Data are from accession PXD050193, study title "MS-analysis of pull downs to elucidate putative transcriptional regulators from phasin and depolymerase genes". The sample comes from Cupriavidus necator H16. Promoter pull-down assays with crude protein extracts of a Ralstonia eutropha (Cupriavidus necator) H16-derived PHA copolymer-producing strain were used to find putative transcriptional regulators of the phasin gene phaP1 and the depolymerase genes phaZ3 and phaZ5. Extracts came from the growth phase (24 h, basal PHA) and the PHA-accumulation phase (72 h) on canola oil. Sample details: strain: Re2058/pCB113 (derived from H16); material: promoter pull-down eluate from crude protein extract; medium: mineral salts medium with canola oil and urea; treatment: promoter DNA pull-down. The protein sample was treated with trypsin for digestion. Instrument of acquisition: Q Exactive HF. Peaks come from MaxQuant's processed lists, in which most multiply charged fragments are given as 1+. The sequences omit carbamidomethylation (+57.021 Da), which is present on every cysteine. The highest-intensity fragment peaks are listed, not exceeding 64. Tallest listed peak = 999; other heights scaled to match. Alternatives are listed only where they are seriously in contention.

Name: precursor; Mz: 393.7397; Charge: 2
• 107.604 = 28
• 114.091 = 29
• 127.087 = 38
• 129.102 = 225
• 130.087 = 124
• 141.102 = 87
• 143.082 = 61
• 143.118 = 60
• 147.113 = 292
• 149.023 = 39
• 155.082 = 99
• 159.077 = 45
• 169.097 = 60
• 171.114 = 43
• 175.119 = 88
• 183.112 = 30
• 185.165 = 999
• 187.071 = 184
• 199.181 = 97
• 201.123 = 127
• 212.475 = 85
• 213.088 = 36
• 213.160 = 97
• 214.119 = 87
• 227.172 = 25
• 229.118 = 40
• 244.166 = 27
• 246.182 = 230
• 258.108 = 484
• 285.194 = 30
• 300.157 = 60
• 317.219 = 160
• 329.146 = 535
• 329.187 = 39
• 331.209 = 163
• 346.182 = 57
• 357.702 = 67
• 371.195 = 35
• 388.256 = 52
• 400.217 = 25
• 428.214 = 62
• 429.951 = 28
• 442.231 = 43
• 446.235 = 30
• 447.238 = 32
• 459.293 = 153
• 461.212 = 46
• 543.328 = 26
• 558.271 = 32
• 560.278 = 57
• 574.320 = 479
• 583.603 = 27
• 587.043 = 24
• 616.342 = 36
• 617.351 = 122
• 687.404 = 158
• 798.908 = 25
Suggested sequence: VLDAAAVK 0.99
Bonds covered: 7 of 7; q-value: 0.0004; Source protein: Large ribosomal subunit protein uL10 (rplJ, Q0K604); Taxon: Cupriavidus necator; Order taken from the database: none
Annotation:
- y1-H2O+, 129.102
- y1-NH3+, 130.087
- int AA, 143.082
- int AV-CO, 143.118
- y1+, 147.113
- int DA-CO, 159.077
- int AV, 171.114
- a2+, 185.165
- int DA, 187.071
- int LD-CO, 201.123
- b2+, 213.160
- int AAA, 214.119
- int LD, 229.118
- y2+, 246.182
- int DAA, 258.108
- int LDA, 300.157
- y3+, 317.219
- int DAAA, 329.146
- int LDAA, 371.195
- y4+, 388.256
- y5+, 459.293
- y6+, 574.320
- y7+, 687.404